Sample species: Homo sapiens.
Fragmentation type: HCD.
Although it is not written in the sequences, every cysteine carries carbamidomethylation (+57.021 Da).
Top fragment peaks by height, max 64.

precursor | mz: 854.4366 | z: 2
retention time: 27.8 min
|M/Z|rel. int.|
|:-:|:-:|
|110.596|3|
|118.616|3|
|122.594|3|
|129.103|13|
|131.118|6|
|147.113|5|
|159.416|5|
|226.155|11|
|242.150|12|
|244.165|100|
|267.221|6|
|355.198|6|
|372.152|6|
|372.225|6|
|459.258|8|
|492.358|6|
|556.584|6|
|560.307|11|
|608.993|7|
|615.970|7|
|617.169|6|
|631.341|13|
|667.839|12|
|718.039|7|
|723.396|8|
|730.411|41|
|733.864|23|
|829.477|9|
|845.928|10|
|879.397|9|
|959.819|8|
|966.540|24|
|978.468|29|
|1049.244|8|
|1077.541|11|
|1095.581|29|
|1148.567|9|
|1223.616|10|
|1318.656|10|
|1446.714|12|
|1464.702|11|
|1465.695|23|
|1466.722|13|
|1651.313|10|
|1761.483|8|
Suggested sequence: LQDQQEHVVATSQPK
How sure: firm
Alternatives: -
PTMs: none
Formula: C72H118N22O26
Calculated monoisotopic mass: 1706.8588 Da
Precursor mass error: -0.1 ppm
Explained intensity: 76%
Precursor neutral mass: 1706.859 Da
Order taken from the database: L1-Q2, D3-Q5
Marked peaks:
129.103,y1-H2O
147.113,y1
226.155,y2-H2O
242.150,b2
244.165,y2
355.198,y3-NH3
372.152,internal-QDQ
372.225,y3
459.258,y4
560.307,y5
631.341,y6
667.839,y12-NH3²⁺
730.411,y7
733.864,y13²⁺
829.477,y8
845.928,precursor-NH3²⁺
879.397,b7
966.540,y9
978.468,b8
1077.541,b9
1095.581,y10
1148.567,b10
1318.656,b12-H2O
1446.714,b13-H2O
1464.702,b13
1466.722,y13